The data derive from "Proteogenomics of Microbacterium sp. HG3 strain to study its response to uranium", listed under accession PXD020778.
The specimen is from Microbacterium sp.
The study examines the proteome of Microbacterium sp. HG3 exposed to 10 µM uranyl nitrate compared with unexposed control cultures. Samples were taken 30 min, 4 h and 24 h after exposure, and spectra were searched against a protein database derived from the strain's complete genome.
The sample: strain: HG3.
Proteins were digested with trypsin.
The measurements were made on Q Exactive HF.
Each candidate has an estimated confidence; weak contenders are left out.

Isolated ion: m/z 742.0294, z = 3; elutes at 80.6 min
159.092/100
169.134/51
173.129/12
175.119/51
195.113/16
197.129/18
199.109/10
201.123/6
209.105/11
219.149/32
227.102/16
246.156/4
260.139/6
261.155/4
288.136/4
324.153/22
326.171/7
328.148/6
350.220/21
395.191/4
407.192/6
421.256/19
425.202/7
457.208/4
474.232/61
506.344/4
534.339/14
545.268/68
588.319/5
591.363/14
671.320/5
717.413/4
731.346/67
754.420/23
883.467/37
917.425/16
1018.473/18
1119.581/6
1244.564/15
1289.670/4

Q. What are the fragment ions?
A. y1 175.119 | y4 474.232 | y5 545.268 | y6 731.346 | y7 917.425 | y8 1018.473 | y10 1244.564 | y11^2 671.320 | b3 350.220 | b4 421.256 | b5 534.339 | b6 591.363 | b7 754.420 | b8 883.467 | y4-17 457.208 | a5 506.344 | int(PP) 195.113 | int(EP-28) 199.109 | int(HA) 209.105 | int(EP) 227.102 | int(TW-28) 260.139 | int(TW) 288.136 | int(EPP) 324.153 | int(PET) 328.148 | int(PPET) 425.202 | W immonium 159.092

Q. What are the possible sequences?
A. VLHALGYEPPETWWAPSDR
How sure: firm, 99%

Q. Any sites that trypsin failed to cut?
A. No site was missed.

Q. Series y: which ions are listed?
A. y1, y4, y5, y6, y7, y8, y10 and y11.

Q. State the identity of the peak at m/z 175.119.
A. Ion: y1. m/z: 175.119. Corresponds to the last residue (R), charge 1+.

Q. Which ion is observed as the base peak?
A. The signal at m/z 159.092 corresponds to W immonium, namely the immonium ion of tryptophan.